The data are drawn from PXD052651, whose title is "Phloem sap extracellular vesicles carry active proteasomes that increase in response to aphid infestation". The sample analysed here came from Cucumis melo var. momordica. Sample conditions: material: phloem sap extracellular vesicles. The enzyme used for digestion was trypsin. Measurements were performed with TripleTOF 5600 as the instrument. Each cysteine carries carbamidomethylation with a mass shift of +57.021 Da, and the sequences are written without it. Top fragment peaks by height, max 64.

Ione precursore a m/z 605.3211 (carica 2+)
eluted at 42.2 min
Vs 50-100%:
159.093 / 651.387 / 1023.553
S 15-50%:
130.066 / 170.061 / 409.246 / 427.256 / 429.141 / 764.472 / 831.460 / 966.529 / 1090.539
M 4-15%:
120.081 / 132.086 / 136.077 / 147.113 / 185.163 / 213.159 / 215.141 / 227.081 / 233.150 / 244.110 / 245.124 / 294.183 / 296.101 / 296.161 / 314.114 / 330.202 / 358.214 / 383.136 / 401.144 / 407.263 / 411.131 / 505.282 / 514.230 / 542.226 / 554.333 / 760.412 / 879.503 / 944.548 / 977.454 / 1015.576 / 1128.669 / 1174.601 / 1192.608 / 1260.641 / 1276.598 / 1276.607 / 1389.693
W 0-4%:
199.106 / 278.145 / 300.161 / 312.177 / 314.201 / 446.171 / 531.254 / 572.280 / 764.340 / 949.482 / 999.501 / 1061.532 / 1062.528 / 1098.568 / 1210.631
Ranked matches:
1. WGSDIPFLFK (99%)
PTMs: none | Elemental formula: C61H84N12O14 | Calculated monoisotopic mass: 1208.6230 Da | Explained intensity: 46% | Backbone bonds with an ion: 9 of 9 | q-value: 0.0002 | Source protein: mannose-6-phosphate isomerase (E5676_scaffold451G002180, A0A5D3BQZ9) | Residues: 105-114
Fragment annotation: 120.081 -> F immonium, 147.113 -> y1, 159.093 -> W immonium, 244.110 -> b2, 294.183 -> y2, 358.214 -> internal-IPF, 407.263 -> y3, 446.171 -> b4, 505.282 -> internal-PFLF, 554.333 -> y4, 651.387 -> y5, 764.472 -> y6, 879.503 -> y7, 966.529 -> y8, 1023.553 -> y9